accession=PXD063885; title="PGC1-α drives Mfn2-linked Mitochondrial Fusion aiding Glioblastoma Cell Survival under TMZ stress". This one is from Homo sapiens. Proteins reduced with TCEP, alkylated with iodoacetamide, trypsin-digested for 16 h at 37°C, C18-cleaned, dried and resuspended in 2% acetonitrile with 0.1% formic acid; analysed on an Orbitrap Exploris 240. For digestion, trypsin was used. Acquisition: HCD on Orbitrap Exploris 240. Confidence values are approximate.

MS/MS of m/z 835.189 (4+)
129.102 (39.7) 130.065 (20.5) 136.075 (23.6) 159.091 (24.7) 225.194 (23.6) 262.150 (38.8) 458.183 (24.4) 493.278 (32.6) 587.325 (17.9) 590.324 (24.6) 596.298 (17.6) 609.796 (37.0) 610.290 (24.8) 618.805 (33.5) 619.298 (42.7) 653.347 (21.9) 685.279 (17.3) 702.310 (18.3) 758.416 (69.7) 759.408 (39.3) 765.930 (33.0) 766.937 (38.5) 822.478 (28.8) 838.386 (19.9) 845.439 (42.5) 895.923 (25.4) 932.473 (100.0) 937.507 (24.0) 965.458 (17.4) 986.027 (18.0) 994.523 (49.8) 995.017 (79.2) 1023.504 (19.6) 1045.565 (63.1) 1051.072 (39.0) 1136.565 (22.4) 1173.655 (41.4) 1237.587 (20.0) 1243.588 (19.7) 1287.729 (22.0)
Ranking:
* [Formyl]-IITHPNFNGNTLDNDIMLIKLSSPATLNSR (speculative, 20%)
* IIT[Formyl]HPNFNGNTLDNDIMLIKLSSPATLNSR (speculative, 10%)
Too few site-determining ions to place the modification firmly.
What each peak is (top candidate): y2 at 262.150, y7 at 758.416, y8 at 845.439, y9 at 932.473, y10 at 1045.565, y11 at 1173.655, y11++ at 587.325, y14++ at 765.930, y15++ at 822.478, y18++ at 994.523, y19++ at 1051.072, b4 at 493.278, b5 at 590.324, b10 at 1136.565, b11 at 1237.587, b11++ at 619.298, y18-NH3++ at 986.027, b11-H2O++ at 610.290, b16-NH3++ at 895.923, internal LDND at 458.183, y18++ isotope at 995.017